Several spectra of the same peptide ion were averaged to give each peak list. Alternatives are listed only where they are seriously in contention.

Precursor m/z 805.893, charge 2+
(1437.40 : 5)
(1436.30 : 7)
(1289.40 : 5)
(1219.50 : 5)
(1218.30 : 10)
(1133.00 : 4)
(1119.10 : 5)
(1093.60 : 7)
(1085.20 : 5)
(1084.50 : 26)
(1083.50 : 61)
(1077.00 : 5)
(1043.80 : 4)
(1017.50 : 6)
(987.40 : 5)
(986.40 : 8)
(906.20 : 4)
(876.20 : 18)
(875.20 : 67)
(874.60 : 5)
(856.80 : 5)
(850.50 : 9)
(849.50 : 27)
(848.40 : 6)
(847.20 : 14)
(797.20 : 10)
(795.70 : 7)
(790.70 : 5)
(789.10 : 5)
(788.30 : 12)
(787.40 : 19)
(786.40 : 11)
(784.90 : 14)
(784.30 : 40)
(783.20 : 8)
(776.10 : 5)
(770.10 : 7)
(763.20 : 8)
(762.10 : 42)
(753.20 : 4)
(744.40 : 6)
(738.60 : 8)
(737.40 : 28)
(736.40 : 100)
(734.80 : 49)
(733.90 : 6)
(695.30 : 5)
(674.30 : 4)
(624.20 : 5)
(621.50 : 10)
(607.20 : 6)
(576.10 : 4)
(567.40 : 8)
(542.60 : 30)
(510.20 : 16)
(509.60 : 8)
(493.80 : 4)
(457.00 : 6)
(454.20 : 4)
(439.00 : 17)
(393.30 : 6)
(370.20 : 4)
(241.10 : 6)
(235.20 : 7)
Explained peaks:
  393.30 y3 +AFR
  736.40 y6 +PFV
  849.50 y7 +L
  986.40 y8 +H
  493.80 y8++
  1083.50 y9 +P
  542.60 y9++
  621.50 y11++ +SA
  734.80 y13++ +PE
  241.10 b2 +C(pyrocam)P
  457.00 b4 +ES
  762.10 b7 +APH
  875.20 b8 +L
  1218.30 b11 +PFV
  1289.40 b12 +A
  439.00 b4-H2O
  510.20 b5-H2O
  607.20 b6-H2O
  847.20 a8
  737.40 y6 isotope
  763.20 b7 isotope
  850.50 y7 isotope
  876.20 b8 isotope
  987.40 y8 isotope
  1084.50 y9 isotope
  1219.50 b11 isotope
Possible sequences:
1. C(pyrocam)PESAPHLPFVAFR [99%]
PTMs: cyclised carbamidomethylation on C1
Calculated monoisotopic mass: 1609.7711 Da
Bond coverage: 10 of 13
Residues whose order the peaks leave open: P9-V11, F13-R14

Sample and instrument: Derived from Schizosaccharomyces pombe. Fragment ions were generated by CID. Fragment tolerance: 0.5 m/z.